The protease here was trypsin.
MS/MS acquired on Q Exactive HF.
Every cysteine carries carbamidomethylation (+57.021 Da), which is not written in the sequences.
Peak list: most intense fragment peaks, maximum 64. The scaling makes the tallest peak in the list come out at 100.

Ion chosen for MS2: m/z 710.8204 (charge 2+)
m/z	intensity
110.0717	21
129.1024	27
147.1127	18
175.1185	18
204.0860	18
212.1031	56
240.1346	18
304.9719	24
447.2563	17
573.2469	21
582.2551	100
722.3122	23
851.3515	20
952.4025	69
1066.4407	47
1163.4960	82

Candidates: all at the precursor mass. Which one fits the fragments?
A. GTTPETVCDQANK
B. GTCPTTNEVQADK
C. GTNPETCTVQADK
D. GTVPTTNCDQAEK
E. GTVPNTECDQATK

Final answer: E, GTVPNTECDQATK. In terms of matched b and y ions, the counts are 1 for A, 1 for B, 1 for C, 4 for D and 8 for E.

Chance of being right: 0.99
Assigned peaks:
147.1127 y1
447.2563 y4
722.3122 y6
851.3515 y7
952.4025 y8
1066.4407 y9
1163.4960 y10
582.2551 y10^2+
129.1024 y1-18
573.2469 y10-18^2+
240.1346 b3-18
212.1031 int PN